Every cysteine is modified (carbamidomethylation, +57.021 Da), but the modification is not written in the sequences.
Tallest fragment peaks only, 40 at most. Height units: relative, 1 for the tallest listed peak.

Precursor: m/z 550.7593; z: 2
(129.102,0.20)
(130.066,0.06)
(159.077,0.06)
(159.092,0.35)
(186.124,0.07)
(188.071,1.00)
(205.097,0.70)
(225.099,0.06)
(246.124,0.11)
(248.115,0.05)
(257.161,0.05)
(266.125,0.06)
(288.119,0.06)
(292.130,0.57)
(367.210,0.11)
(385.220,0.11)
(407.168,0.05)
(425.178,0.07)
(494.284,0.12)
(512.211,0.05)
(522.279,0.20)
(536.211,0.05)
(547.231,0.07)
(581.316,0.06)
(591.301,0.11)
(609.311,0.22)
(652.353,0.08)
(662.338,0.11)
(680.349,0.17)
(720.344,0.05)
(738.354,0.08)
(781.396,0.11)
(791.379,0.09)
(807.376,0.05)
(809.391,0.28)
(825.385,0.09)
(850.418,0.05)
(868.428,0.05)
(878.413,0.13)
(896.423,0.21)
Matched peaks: 205.097 (y1); 292.130 (y2); 257.161 (b3); 385.220 (b4); 522.279 (b5); 609.311 (b6); 680.349 (b7); 809.391 (b8); 896.423 (b9); 367.210 (b4-H2O); 591.301 (b6-H2O); 662.338 (b7-H2O); 791.379 (b8-H2O); 878.413 (b9-H2O); 494.284 (a5); 581.316 (a6); 652.353 (a7); 781.396 (a8); 868.428 (a9); 159.077 (internal SA); 186.124 (internal GK); 225.099 (internal HS); 266.125 (internal QH); 288.119 (internal SAE); 425.178 (internal HSAE); 159.092 (W immonium)
First choice: AGKQHSAESW
Confidence: 0.99
Mods: none | Mass error: -0.6 ppm | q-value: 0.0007 | Source protein: Large ribosomal subunit protein uL4 (rpl-4, O02056) | Location: 57-66 | Organism: Caenorhabditis elegans | Peptide ends: one end was not made by the enzyme | Residues the ladder does not order: A1-K3

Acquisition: Sample from Caenorhabditis elegans. Recorded for this sample: strain: syp-4::ha(ie29); gfp::cosa-1(meIs8); genotype: HA-tagged SYP-4, GFP-tagged COSA-1; material: meiotic nuclei from germline; time: young adult (48 hours after L1); medium: peptone-enriched nematode growth medium with E. coli OP50; treatment: bait: anti-HA antibody (SYP-4::HA); extract: anti-HA immunoprecipitation, in-gel digestion. The digest was prepared with chymotrypsin.